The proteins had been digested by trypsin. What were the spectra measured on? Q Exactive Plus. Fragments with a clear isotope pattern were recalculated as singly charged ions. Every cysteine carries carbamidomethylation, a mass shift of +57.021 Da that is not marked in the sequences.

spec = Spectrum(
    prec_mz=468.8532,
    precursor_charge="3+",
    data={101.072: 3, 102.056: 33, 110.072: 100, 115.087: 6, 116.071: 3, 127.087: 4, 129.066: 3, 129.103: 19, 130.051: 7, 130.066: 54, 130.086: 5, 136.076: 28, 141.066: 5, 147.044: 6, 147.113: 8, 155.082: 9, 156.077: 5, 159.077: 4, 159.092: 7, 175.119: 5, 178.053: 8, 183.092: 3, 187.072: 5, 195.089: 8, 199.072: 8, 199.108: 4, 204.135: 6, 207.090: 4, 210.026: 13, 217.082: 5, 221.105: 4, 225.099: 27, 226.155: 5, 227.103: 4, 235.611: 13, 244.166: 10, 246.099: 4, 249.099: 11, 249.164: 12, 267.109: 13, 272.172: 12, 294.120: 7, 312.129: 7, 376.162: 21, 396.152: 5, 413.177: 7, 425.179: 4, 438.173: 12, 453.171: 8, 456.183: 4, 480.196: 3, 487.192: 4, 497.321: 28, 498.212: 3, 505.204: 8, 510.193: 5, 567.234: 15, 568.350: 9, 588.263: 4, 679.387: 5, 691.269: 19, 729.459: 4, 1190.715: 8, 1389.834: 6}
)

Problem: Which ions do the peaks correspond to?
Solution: y3 +HGY at 376.162 | y4 +E at 505.204 | y6 +GE at 691.269 | b2 +HS at 225.099 | b3 +S at 312.129 | b4 +W at 498.212 | y4-H2O at 487.192 | b2-H2O at 207.090 | b3-H2O at 294.120 | b4-H2O at 480.196 | b5-H2O at 567.234 | int(EEH) at 396.152 | int(GEEH) at 453.171 | imm E at 102.056 | imm H at 110.072 | imm Y at 136.076 | imm W at 159.092

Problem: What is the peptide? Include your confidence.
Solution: HSSWSEGEEHGY, probability 0.99

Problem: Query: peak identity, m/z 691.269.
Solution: The ion y6 accounts for m/z 691.269: the last 6 residues (GEEHGY), charge 1+.

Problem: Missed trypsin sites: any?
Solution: No missed cleavages.

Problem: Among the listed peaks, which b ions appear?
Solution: b2, b3 and b4.

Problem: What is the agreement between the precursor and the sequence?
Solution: We calculate m/z 468.8532, so the error is 0.0 ppm.